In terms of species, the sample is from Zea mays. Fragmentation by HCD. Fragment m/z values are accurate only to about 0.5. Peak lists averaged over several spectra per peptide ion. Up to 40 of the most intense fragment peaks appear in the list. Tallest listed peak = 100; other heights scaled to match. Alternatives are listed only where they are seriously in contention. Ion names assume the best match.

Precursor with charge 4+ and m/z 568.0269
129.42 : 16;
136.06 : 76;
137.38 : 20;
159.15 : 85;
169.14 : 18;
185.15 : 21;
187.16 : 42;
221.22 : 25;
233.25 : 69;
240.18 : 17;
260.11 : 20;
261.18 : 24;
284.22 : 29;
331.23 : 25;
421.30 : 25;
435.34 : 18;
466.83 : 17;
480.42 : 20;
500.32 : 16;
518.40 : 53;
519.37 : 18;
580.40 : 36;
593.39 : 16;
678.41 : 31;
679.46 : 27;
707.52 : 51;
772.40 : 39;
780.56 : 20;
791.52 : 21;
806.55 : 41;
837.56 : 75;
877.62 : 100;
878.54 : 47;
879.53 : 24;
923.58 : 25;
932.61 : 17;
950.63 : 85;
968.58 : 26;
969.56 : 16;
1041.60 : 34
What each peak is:
y2 284.22
y3 421.30
y4 518.40
y5 678.41
y6 791.52
y7 878.54
y8 1041.60
b2 261.18
y4-H2O 500.32
a2 233.25
imm(Y) 136.06
y4 M+1 519.37
y7 M+1 879.53
Candidates, best first:
1. LFTFEGHEAPVYSIC[Carbamidomethyl]PHHK (confidence 0.90)
Theoretical neutral mass: 2268.0786 Da; Backbone bonds with an ion: 8 of 18; Order not shown by the fragments: L1-F2, T3-V11, H18-K19